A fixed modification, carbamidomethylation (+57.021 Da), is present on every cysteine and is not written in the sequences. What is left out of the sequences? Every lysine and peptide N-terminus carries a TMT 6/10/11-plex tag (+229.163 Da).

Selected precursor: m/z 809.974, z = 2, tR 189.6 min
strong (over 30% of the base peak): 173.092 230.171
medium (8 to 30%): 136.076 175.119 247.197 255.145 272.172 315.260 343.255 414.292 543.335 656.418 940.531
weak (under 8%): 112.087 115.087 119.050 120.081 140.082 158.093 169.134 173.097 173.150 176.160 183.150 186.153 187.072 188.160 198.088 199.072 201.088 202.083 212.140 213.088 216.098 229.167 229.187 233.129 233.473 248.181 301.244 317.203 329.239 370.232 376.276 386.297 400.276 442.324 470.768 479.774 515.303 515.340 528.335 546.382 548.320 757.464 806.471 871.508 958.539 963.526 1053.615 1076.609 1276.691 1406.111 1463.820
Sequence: IAELTNSIYIPR, 0.99
Backbone bonds with an ion: 10 of 11
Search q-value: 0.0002
Residues whose order the peaks leave open: Y9-I10
Fragment matches:
175.119 → y1
272.172 → y2
548.320 → y4
963.526 → y8
1076.609 → y9
1276.691 → y11
343.255 → b1
414.292 → b2
543.335 → b3
656.418 → b4
757.464 → b5
871.508 → b6
958.539 → b7
158.093 → y1-NH3
255.145 → y2-NH3
940.531 → b7-H2O
1053.615 → b8-H2O
315.260 → a1
386.297 → a2
515.340 → a3
173.092 → int AE-CO
198.088 → int TN-H2O
201.088 → int AE
202.083 → int NS
216.098 → int TN
112.087 → imm(R-NH3)
136.076 → imm(Y)
230.171 → whole tag

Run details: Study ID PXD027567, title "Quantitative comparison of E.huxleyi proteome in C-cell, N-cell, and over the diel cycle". The analysed material came from Emiliania huxleyi. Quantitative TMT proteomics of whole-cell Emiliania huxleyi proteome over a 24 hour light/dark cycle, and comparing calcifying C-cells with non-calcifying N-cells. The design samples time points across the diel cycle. Protease for the digest: trypsin. Instrument: Q Exactive HF (fragmentation by HCD).